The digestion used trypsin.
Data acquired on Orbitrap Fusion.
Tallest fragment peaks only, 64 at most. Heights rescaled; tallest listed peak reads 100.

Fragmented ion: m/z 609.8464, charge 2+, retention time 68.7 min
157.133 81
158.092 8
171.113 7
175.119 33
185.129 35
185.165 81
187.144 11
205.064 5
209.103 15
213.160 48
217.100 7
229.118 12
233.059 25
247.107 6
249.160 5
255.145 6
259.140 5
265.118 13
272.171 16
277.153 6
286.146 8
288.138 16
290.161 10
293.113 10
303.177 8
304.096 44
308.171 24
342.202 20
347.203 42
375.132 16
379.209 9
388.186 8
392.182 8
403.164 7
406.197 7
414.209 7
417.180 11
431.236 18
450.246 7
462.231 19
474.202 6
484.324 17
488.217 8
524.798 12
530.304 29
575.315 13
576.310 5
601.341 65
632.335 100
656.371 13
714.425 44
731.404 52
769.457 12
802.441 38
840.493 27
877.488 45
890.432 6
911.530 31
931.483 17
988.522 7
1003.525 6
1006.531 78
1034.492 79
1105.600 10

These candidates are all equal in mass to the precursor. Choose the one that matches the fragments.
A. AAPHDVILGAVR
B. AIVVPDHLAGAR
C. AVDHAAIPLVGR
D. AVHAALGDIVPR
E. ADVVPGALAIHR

D, AVHAALGDIVPR.

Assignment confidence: good, 90%
Assigned peaks: 175.119 = y1; 272.171 = y2; 484.324 = y4; 656.371 = y6; 769.457 = y7; 840.493 = y8; 911.530 = y9; 524.798 = y10(2+); 171.113 = b2; 308.171 = b3; 379.209 = b4; 450.246 = b5; 158.092 = y1-17; 255.145 = y2-17; 290.161 = b3-18; 601.341 = precursor-17(2+)
Apparently also in the isolation window: IVEYLAVQQR (2+), giving 213.160 = b2; 303.177 = y2; 342.202 = b3; 431.236 = y3; 530.304 = y4; 714.425 = y6; 877.488 = y7; 1006.531 = y8; 1105.600 = y9